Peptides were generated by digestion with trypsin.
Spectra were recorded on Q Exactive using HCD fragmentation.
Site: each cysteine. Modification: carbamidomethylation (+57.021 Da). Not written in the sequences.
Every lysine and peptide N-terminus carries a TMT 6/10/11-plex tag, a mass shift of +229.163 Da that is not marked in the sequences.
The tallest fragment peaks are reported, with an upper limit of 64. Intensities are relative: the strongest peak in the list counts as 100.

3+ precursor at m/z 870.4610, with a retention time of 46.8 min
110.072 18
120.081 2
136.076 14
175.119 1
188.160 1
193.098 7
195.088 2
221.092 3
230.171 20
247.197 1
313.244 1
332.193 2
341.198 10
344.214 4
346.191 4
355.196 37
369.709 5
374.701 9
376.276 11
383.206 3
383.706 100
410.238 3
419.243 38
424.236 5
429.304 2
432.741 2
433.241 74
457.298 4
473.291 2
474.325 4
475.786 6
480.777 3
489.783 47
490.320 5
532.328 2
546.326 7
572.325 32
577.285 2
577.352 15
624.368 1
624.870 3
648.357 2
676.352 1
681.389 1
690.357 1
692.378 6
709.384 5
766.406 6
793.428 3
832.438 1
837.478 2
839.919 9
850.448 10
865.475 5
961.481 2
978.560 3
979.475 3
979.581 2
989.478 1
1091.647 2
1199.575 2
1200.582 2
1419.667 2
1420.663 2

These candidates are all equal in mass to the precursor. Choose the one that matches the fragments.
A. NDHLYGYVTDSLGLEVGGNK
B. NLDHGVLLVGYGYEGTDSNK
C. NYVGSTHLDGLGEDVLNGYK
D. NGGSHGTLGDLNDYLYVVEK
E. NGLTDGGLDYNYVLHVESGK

Choice B, NLDHGVLLVGYGYEGTDSNK. Matches (b and y ions) = 6 for A, 22 for B, 2 for C, 2 for D and 2 for E.

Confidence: confident
Ions assigned: immonium H (110.07); immonium Y (136.08); int. GY-CO (193.10); int. HG (195.09); int. GY (221.09); tag ion (230.17); b1 (344.21); b4-H2O^2 (346.19); b4^2 (355.20); b5-H2O^2 (374.70); y1 (376.28); b5^2 (383.71); b6-H2O^2 (424.24); a2 (429.30); b6^2 (433.24); b2 (457.30); y2-NH3 (473.29); b7-H2O^2 (480.78); b7^2 (489.78); y2 (490.32); b8^2 (546.33); b3 (572.33); y3 (577.35); b10^2 (624.37); a4 (681.39); y4 (692.38); b4 (709.38); b5 (766.41); y5 (793.43); y6-H2O (832.44); a6 (837.48); y6 (850.45); b6 (865.48); y7-H2O (961.48); b7 (978.56); b8 (1091.65); y9 (1199.58); y9 13C (1200.58); y11 (1419.67); y11 13C (1420.66)